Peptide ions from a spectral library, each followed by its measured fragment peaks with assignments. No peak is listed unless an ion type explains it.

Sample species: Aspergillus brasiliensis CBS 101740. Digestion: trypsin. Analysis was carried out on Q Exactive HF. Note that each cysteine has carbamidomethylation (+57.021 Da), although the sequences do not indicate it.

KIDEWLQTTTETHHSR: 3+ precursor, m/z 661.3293
159.09	39	immonium W
175.12	19	y(1)
214.19	11	a(2)
242.15	17	int LQ
262.15	40	y(2)
268.64	18	y(4)^2+
316.13	13	int EW
319.16	17	y(5)^2+
399.21	60	y(3)
431.15	38	int DEW
434.21	13	y(7)^2+
484.73	11	y(8)^2+
526.24	9	y(9)-H2O^2+
535.25	18	y(9)^2+
536.27	40	y(4)
544.24	26	int IDEW
590.28	9	y(10)-H2O^2+
590.77	19	y(10)-NH3^2+
637.31	57	y(5)
655.31	19	b(5)-NH3
655.66	16	precursor-NH3^3+
655.82	17	y(11)^2+
656.33	19	y(11)^2+ iso1
672.33	37	b(5)
766.36	52	y(6)
768.38	9	b(6)-NH3
783.37	12	b(13)-H2O^2+
785.42	34	b(6)
813.38	12	y(13)^2+
861.89	11	y(14)-H2O^2+
867.40	69	y(7)
870.89	30	y(14)^2+
913.48	14	b(7)
927.43	16	y(15)^2+
968.45	78	y(8)
1051.49	13	y(9)-H2O
1069.50	100	y(9)
1180.54	14	y(10)-NH3
1197.55	34	y(10)
Probability: 99%

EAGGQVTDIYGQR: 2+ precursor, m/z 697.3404
175.12	34	y(1)
186.09	20	int GQ
360.20	31	y(3)
523.26	30	y(4)
636.34	45	y(5)
751.37	27	y(6)
852.42	100	y(7)
951.49	50	y(8)
Probability: 99%

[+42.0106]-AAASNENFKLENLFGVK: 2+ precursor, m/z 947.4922
130.09	24	y(1)-NH3
147.11	34	y(1)
185.09	100	b(2)
230.11	11	int AAS
244.09	13	int NE
256.13	58	b(3)
303.20	43	y(3)
343.16	14	b(4)
450.27	25	y(4)
586.24	25	b(6)
677.40	14	y(6)
776.41	16	y(13)^2+
806.44	37	y(7)
819.92	14	y(14)^2+
919.51	41	y(8)
1047.63	25	y(9)
1194.68	21	y(10)
1638.85	19	y(14)
Probability: 99%

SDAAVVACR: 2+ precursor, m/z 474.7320
72.08	48	immonium V
175.07	32	a(2)
175.12	63	y(1)
203.06	62	b(2)
274.10	75	b(3)
318.12	35	y(2)-NH3
406.18	37	y(3)
505.25	100	y(4)
604.32	49	y(5)
675.36	43	y(6)
Probability: 99%